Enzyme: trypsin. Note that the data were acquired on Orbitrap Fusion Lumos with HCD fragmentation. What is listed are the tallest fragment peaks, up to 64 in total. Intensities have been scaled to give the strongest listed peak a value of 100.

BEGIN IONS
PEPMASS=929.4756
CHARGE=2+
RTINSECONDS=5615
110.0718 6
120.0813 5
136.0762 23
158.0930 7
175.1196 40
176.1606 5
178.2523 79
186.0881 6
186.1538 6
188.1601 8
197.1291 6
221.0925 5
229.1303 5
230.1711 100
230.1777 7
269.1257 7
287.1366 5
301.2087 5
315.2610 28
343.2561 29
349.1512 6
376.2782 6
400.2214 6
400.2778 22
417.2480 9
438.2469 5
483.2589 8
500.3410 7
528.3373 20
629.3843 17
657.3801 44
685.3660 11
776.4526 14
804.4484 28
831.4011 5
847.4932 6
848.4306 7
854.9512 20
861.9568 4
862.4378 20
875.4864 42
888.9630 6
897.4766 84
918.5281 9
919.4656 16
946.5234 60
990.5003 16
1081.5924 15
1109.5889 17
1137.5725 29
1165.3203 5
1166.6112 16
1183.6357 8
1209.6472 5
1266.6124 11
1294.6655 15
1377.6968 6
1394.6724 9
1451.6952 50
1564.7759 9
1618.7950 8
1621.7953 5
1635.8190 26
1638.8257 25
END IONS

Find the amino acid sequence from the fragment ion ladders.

Precursor neutral mass is 1856.937 Da (m/z 929.4756, charge state 2+).

b ladder from the N-terminus, baseline proton = 1.007:
b1 343.2561: +342.2488 = L/I with the terminal +229.16
b2 400.2778: +57.0217 = G
b3 528.3373: +128.0595 = Q
b4 657.3801: +129.0428 = E
b5 804.4484: +147.0683 = F
b6 875.4864: +71.0380 = A
b7 946.5234: +71.0370 = A
b8 1109.5889: +163.0655 = Y
b9 1166.6112: +57.0223 = G
b10 1294.6655: +128.0543 = Q
Going from the last b ion to the whole peptide (MH+ minus water): 545.27 = residues left unassigned

Putting the steps together: (+229.16)-LGQEFAAYGQ[545.27 Da]. This is not a full sequence. Leu and Ile weigh the same, so both are written L.

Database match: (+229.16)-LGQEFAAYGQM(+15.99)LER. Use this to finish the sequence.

The gap of 545.27 is M(+15.99)LER, calculated 545.263.
Its calculated mass is 1856.929 Da, and the precursor gives 1856.937.

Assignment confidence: near certain, 99%
Peak identities: intact tag 230.1711, parent-CH4SO++ 897.4766, b7+ 946.5234, y13-CH4SO+ 1451.6952, b4+ 657.3801, b6+ 875.4864, y1+ 175.1196, y10-CH4SO+ 1137.5725, b1+ 343.2561, a1+ 315.2610, b5+ 804.4484, imm Y 136.0762, b2+ 400.2778, b3+ 528.3373, a4+ 629.3843, b8+ 1109.5889, y9-CH4SO+ 990.5003, y8-CH4SO+ 919.4656, b9+ 1166.6112, b10+ 1294.6655, a8+ 1081.5924, a5+ 776.4526, y11-CH4SO+ 1266.6124, y6-CH4SO+ 685.3660, a7+ 918.5281, y12-CH4SO+ 1394.6724, y3+ 417.2480, y1-NH3+ 158.0930, a3+ 500.3410, y7-CH4SO+ 848.4306, a6+ 847.4932, y3-NH3+ 400.2214, int(YGQ) 349.1512, y2-NH3+ 287.1366, imm F 120.0813